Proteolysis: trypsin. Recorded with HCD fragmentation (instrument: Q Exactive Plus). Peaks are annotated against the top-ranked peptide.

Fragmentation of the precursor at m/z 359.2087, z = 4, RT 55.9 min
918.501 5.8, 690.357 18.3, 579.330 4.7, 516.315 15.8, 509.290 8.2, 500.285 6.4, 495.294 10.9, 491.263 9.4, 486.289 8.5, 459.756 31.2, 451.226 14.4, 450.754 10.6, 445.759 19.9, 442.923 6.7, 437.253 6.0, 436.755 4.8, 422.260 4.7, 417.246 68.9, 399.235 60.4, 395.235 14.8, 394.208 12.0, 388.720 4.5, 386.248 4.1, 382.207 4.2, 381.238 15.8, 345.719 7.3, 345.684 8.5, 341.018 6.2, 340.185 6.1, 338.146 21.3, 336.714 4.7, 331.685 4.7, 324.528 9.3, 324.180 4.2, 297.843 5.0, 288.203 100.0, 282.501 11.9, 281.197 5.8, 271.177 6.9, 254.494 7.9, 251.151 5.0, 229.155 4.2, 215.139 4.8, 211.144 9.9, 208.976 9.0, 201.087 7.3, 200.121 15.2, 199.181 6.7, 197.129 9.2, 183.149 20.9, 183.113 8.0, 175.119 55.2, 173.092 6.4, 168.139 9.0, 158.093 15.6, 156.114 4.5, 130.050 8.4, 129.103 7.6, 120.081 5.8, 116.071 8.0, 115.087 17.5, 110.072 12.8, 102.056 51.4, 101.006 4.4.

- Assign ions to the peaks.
  175.119 = y1 +R; 288.203 = y2 +L; 417.246 = y3 +E; 516.315 = y4 +V; 201.087 = b2 +AE; 338.146 = b3 +H; 451.226 = b4 +L; 579.330 = b5 +K; 395.235 = b7(2+) +PL; 918.501 = b8 +E; 459.756 = b8(2+); 509.290 = b9(2+) +V; 158.093 = y1-NH3; 271.177 = y2-NH3; 399.235 = y3-H2O; 200.121 = y3-H2O(2+); 450.754 = b8-H2O(2+); 500.285 = b9-H2O(2+); 173.092 = a2; 183.149 = internal PL-CO; 211.144 = internal PL; 251.151 = internal HL; 340.185 = internal PLE; 102.056 = E immonium; 110.072 = H immonium

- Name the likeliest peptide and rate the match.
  {"AEHLKPLEVELR": "99%"}

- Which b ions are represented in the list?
  b2, b3, b4, b5, b7, b8 and b9.

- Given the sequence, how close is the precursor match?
  Referenced to the computed m/z of 359.2082, the error is +1.3 ppm.

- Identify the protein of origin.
  GOLD domain-containing protein (WBGene00272917, A0A454XX83, Pristionchus pacificus), residues 129 to 140.

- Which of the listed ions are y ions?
  y1, y2, y3 and y4.